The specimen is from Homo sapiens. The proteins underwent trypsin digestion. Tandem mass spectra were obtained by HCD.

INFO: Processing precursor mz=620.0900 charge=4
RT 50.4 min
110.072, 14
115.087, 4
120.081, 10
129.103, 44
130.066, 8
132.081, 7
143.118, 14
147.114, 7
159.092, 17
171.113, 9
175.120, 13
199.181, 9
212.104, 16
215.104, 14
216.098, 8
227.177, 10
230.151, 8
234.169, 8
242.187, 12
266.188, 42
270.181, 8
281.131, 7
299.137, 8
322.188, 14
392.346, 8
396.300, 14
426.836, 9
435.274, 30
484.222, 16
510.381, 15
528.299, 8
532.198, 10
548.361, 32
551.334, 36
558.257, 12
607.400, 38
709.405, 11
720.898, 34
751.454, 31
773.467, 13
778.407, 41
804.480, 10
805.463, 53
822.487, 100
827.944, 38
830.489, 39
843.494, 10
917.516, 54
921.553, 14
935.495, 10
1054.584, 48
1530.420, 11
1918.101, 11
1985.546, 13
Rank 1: (ac)-IKIPNSGAVDWTVHSGPQLLFR - 99%
Modifications: acetylation on the N-terminus; Elemental formula: C114H177N31O31; Calculated monoisotopic mass: 2476.3227 Da; Cleavages seen: 12 of 21; Precursor neutral mass: 2476.331 Da; Residues whose order the peaks leave open: I1-N5, S6-A8, W11-V13, P17-Q18
Ion assignments: y1 +R at 175.120, y2 +F at 322.188, y3 +L at 435.274, y4 +L at 548.361, y6 +PQ at 773.467, y7 +G at 830.489, y8 +S at 917.516, y9 +H at 1054.584, y12++ +WTV at 720.898, y13++ +D at 778.407, y14++ +V at 827.944, y17++ +SGA at 935.495, b2-H2O at 266.188, b8-H2O at 805.463, int(AV-CO) at 143.118, int(AV) at 171.113, int(LL-CO) at 199.181, int(PN) at 212.104, int(VD) at 215.104, int(SGA) at 216.098, int(LL) at 227.177, int(KI) at 242.187, int(PNS) at 299.137, immonium H at 110.072, immonium F at 120.081, immonium W at 159.092